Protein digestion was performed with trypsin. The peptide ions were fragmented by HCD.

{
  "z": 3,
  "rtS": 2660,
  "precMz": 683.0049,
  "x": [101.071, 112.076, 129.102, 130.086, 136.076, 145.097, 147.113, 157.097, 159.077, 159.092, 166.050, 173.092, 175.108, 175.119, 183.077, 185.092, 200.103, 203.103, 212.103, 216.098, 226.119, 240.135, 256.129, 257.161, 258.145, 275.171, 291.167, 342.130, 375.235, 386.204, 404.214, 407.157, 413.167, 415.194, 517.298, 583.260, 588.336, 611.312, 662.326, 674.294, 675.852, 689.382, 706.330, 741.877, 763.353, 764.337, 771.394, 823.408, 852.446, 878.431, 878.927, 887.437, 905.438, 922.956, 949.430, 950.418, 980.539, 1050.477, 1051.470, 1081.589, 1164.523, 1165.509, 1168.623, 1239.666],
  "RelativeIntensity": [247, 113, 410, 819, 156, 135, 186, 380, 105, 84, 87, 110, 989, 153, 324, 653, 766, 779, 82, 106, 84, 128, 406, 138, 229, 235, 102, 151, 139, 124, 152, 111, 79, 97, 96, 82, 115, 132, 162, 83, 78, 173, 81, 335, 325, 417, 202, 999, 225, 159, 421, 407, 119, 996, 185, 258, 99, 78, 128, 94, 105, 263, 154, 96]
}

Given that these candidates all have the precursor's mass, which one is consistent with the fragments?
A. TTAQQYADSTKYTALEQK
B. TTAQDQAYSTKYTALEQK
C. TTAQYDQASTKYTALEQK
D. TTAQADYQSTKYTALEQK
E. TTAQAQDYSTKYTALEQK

C, that is, TTAQYDQASTKYTALEQK.

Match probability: 99%
Ions assigned: [(101.071, "Q immonium"), (129.102, "y1-H2O"), (130.086, "y1-NH3"), (136.076, "Y immonium"), (145.097, "TA-CO internal"), (147.113, "y1"), (159.077, "AS internal"), (173.092, "TA internal"), (175.108, "a2"), (185.092, "b2-H2O"), (200.103, "AQ internal"), (203.103, "b2"), (256.129, "b3-H2O"), (257.161, "y2-H2O"), (258.145, "y2-NH3"), (275.171, "y2"), (386.204, "y3-H2O"), (404.214, "y3"), (407.157, "QYD internal"), (517.298, "y4"), (588.336, "y5"), (675.852, "y12-NH3++"), (689.382, "y6"), (741.877, "y13++"), (823.408, "y14++"), (852.446, "y7"), (878.431, "y15-H2O++"), (878.927, "y15-NH3++"), (887.437, "y15++"), (922.956, "y16++"), (980.539, "y8"), (1081.589, "y9"), (1168.623, "y10"), (1239.666, "y11")]